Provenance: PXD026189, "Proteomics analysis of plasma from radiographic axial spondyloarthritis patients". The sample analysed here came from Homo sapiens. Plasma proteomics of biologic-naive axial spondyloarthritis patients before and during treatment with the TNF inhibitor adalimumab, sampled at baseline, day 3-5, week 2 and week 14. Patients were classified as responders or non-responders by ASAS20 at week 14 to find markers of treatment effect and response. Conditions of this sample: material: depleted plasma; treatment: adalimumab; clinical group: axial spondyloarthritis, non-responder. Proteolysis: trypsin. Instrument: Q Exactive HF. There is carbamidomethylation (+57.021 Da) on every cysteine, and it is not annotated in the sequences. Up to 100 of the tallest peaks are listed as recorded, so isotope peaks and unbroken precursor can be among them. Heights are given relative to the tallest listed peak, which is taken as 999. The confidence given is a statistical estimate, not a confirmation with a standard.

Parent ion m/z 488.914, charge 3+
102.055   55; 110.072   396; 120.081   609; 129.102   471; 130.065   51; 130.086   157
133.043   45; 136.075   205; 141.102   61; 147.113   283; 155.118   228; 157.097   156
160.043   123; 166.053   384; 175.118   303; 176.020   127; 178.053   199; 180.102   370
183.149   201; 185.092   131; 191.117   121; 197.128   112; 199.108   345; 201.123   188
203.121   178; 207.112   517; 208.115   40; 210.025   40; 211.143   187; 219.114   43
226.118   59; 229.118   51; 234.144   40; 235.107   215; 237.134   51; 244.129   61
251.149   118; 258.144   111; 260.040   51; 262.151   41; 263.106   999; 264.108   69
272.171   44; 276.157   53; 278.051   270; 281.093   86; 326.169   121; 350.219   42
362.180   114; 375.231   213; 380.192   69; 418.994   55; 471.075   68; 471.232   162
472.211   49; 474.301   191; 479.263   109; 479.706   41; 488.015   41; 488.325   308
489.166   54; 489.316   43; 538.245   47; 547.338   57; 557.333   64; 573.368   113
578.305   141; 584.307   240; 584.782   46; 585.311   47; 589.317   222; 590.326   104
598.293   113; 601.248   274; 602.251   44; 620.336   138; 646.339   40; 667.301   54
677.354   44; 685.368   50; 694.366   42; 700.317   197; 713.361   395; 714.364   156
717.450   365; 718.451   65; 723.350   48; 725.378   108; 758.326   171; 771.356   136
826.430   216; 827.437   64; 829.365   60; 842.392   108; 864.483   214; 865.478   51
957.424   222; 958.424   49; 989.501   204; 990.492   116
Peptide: IPSPLDAAVECHR, probability 0.99
Chemical formula: C62H101N19O20S; Calculated mass: 1463.7191 Da; Bond coverage: 8 of 12; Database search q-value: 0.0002; From protein: Hemopexin (HPX, P02790); Residues: 139-151; Protein's organism: Homo sapiens; Order not shown by the fragments: I1-P2, S3-L5, C11-H12
Annotated peaks: 110.072 is H immonium, 175.118 is y1, 601.248 is y4, 957.424 is y8, 864.483 is b9, 183.149 is a2, 700.317 is y5, 211.143 is b2, 771.356 is y6, 842.392 is y7, 102.055 is E immonium, 958.424 is y8 iso1, 472.211 is y3, 133.043 is C(cam) immonium, 602.251 is y4 iso1, 694.366 is b7